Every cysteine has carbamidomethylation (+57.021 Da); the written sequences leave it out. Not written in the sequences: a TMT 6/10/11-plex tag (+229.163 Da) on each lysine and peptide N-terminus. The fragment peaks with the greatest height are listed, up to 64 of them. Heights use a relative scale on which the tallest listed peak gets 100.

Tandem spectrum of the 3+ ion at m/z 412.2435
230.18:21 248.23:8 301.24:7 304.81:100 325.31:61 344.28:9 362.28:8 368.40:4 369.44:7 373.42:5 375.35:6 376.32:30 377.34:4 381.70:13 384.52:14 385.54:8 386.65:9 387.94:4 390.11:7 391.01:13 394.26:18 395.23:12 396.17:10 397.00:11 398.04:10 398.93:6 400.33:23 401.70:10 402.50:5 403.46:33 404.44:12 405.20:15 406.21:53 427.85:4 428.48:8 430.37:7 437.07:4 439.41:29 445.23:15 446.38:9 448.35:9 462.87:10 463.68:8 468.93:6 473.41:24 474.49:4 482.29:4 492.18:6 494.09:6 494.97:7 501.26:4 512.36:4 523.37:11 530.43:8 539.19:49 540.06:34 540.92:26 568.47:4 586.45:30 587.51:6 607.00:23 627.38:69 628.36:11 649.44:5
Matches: {"NPADLPK + a sodium ion in place of a proton (+21.982 Da) (site open)": 0.40}
Precursor neutral mass: 1233.709 Da
Matched peaks: y1 (376.32), y2 (473.41), y3 (586.45), y4++ (362.28), b1 (344.28), b3 (512.36), b4 (649.44), b4++ (325.31), b5++ (381.70), p-H2O+++ (406.21), y1 iso1 (377.34), y2 iso1 (474.49), y3 iso1 (587.51)

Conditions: Sampled organism(s): Homo sapiens. Digestion protease: trypsin. MS/MS on Orbitrap Fusion Lumos, fragmentation by CID. Fragment tolerance: 0.5 m/z.